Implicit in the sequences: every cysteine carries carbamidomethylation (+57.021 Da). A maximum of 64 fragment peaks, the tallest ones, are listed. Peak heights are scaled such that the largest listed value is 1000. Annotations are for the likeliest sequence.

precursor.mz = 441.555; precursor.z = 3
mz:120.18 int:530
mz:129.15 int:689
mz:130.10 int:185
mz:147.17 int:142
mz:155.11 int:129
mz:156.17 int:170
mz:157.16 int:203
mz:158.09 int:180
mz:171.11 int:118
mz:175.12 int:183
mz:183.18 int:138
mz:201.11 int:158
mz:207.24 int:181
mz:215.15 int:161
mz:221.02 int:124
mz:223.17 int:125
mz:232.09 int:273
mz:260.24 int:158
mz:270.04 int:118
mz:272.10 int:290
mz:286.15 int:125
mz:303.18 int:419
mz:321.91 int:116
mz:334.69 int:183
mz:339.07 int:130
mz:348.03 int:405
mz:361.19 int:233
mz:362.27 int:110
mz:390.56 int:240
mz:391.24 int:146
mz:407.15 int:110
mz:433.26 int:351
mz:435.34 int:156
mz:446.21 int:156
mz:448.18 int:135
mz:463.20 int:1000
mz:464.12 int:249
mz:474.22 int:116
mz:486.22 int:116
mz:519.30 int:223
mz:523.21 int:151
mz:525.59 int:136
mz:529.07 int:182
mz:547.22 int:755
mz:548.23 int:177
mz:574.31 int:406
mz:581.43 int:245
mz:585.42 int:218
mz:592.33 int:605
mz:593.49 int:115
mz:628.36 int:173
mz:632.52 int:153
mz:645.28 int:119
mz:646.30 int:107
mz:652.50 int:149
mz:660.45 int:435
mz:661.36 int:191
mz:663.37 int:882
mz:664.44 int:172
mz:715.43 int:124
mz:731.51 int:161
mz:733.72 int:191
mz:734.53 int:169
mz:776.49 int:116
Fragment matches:
m/z 463.20: y4
m/z 663.37: y6
m/z 547.22: b5
m/z 592.33: y5
m/z 120.18: imm(F)
m/z 660.45: b6
m/z 303.18: y3
m/z 232.09: y2
m/z 464.12: y4 isotope
m/z 661.36: b6 isotope
m/z 175.12: y1
m/z 548.23: b5 isotope
m/z 664.44: y6 isotope
m/z 731.51: b7
m/z 446.21: y4-NH3
m/z 391.24: b3
m/z 448.18: b4
m/z 286.15: y3-NH3
m/z 776.49: y7
m/z 593.49: y5 isotope
Top candidate: KFDGVLAECAGR
Confidence: 99%
Modifications: only the fixed ones
Molecular formula: C56H91N17O18S
From protein: Arginine biosynthesis bifunctional protein ArgJ (argJ, B7KZ22)
Position in protein: 134-145
Organism: Methylorubrum extorquens

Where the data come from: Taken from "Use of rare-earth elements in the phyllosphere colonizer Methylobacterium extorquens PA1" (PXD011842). Biological source: Methylorubrum extorquens PA1. Recorded for this sample: strain: PA1; material: bacterial cells; setting: in planta (Arabidopsis thaliana phyllosphere). Protease: trypsin. Setup: Orbitrap Fusion, HCD. The fragment scans are low resolution (about ±0.5 m/z).